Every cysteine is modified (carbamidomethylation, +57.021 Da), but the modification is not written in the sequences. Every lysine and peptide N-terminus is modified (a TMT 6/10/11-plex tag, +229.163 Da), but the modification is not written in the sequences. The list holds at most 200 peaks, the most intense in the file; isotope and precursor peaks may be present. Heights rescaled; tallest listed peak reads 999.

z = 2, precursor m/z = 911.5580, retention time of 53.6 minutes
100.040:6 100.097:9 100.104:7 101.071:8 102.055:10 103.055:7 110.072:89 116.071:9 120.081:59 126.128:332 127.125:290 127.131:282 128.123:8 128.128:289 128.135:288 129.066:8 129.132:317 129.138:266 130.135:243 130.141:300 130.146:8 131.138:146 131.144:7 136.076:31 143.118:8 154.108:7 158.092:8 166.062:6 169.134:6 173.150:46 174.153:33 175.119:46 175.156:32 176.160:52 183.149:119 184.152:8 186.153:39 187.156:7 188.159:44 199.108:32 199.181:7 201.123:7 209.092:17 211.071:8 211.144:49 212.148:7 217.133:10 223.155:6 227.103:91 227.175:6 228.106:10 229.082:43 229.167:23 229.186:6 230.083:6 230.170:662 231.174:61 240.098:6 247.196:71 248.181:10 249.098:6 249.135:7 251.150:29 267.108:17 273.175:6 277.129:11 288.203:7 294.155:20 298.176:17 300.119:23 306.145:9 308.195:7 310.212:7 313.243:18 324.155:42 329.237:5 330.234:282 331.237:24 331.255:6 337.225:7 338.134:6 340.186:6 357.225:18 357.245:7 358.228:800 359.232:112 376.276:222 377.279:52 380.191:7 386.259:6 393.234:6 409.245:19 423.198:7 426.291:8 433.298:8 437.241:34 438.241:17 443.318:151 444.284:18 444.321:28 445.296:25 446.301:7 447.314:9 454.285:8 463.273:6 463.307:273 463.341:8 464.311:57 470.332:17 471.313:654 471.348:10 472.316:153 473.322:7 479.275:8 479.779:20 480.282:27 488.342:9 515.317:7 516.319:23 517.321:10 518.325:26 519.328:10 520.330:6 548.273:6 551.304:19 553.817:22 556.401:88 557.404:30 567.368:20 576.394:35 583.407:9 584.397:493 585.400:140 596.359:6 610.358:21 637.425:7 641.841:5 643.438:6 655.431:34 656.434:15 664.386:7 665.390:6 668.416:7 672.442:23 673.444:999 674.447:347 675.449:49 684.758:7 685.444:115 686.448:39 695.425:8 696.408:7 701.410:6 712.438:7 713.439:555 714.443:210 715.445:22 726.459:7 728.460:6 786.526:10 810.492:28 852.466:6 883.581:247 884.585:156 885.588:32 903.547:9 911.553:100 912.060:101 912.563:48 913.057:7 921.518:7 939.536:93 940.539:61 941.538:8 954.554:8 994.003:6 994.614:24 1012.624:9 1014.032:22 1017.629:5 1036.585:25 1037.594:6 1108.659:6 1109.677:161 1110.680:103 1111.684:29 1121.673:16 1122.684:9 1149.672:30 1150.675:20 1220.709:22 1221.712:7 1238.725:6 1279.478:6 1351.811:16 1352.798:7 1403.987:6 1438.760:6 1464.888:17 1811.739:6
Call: QLLEPEPIPLSK
Est. probability: 99%
Elemental formula: C79[13C]8H146N16[15N]2O23
Monoisotopic mass: 1821.1017 Da
Backbone bonds with an ion: 11 of 11
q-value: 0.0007
Species: Mus musculus
Neutral mass: 1821.101 Da
Fragment ions: {"673.444": "y4+", "358.228": "b1+", "230.170": "whole tag", "471.313": "b2+", "713.439": "b4+", "584.397": "b3+", "674.447": "y4+ M+1", "126.128": "reporter ion", "129.132": "reporter ion", "130.141": "reporter ion", "127.125": "reporter ion", "128.128": "reporter ion", "128.135": "reporter ion", "127.131": "reporter ion", "330.234": "a1+", "463.307": "y2+", "129.138": "reporter ion", "883.581": "y6+", "130.135": "reporter ion", "376.276": "y1+", "714.443": "b4+ M+1", "1109.677": "y8+", "884.585": "y6+ M+1", "472.316": "b2+ M+1", "443.318": "a2+", "131.138": "reporter ion", "585.400": "b3+ M+1", "183.149": "internal PI-CO", "685.444": "a4+", "359.232": "b1+ M+1", "1110.680": "y8+ M+1", "912.060": "p++ M+1", "911.553": "p++", "939.536": "b6+", "227.103": "internal EP", "556.401": "a3+", "940.539": "b6+ M+1", "231.174": "whole tag M+1", "464.311": "y2+ M+1", "377.279": "y1+ M+1", "675.449": "y4+ M+2", "211.144": "internal PI", "912.563": "p++ M+2", "324.155": "internal PEP", "686.448": "a4+ M+1", "576.394": "y3+", "437.241": "internal PEPI", "655.431": "y4-H2O+", "885.588": "y6+ M+2", "199.108": "internal EP-CO", "557.404": "a3+ M+1", "1149.672": "b8+", "1111.684": "y8+ M+2", "444.321": "a2+ M+1", "810.492": "b5+", "445.296": "y2-H2O+", "1036.585": "b7+", "994.614": "y7-H2O+", "331.237": "a1+ M+1", "715.445": "b4+ M+2", "1220.709": "y9-H2O+", "567.368": "b3-NH3+", "1150.675": "b8+ M+1", "298.176": "internal PLS", "438.241": "internal PEPI M+1", "209.092": "internal EP-H2O", "1464.888": "y11+", "1121.673": "a8+", "1351.811": "y10+", "656.434": "y4-H2O+ M+1", "102.055": "immonium E", "228.106": "internal EP M+1", "786.526": "y5+", "306.145": "internal PEP-H2O", "1122.684": "a8+ M+1", "1012.624": "y7+", "941.538": "b6+ M+2", "184.152": "internal PI-CO M+1", "695.425": "b4-H2O+", "128.123": "reporter ion", "130.146": "reporter ion", "101.071": "immonium Q", "454.285": "b2-NH3+", "473.322": "b2+ M+2", "199.181": "internal LL-CO", "446.301": "y2-H2O+ M+1", "921.518": "b6-H2O+", "696.408": "b4-NH3+", "1221.712": "y9-H2O+ M+1", "131.144": "reporter ion", "212.148": "internal PI M+1", "308.195": "internal PIP", "201.123": "internal LS", "913.057": "p++ M+3", "227.175": "internal LL", "1238.725": "y9+", "1037.594": "b7+ M+1", "340.186": "internal LEP"}

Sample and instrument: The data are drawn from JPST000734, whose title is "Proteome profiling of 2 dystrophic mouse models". Sampled organism(s): Mus musculus. Experimental condition: strain: C57BL/6 background; material: tibialis anterior muscle; health: mixed: healthy and Duchenne muscular dystrophy models; multiplexed genotypes: wild type, mdx, mdx52 (3 mice each); fraction: IEF fraction 56. Proteins were proteolysed with trypsin. Precursors were fragmented using HCD; instrument: Q Exactive.